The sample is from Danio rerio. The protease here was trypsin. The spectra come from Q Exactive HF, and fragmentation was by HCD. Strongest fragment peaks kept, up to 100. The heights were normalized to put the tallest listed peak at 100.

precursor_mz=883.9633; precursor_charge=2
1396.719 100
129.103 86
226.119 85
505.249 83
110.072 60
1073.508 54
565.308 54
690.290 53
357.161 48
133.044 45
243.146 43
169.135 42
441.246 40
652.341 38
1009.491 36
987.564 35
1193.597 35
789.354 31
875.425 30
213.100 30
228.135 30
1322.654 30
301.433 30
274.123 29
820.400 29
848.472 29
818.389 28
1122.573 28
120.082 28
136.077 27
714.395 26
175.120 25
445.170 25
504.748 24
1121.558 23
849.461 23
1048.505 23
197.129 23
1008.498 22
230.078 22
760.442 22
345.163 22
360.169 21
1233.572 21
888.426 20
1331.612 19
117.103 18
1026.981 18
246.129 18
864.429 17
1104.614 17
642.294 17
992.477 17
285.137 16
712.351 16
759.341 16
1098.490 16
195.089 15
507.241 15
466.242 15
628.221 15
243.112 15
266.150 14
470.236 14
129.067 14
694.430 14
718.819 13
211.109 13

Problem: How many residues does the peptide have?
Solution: Residue count: 18.

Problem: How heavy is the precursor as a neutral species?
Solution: Taking the proton mass 1.00728 off the m/z and then multiplying by 2 gives 1765.912 Da.

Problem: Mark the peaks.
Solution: y2 +HG at 213.100 | y3 +F at 360.169 | y7 at 690.290 | y8 +V at 789.354 | y9 +V at 888.426 | y11 +GQ at 1073.508 | y14 +PLL at 1396.719 | b2 +GA at 129.067 | b3 +N at 243.112 | b7 at 694.430 | y2-18 at 195.089 | Imm-H at 110.072 | Imm-F at 120.082

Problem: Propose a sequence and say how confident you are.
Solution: GANKPLLGQVVGTGDFHG
ID confidence: 99%
Close rivals: n/a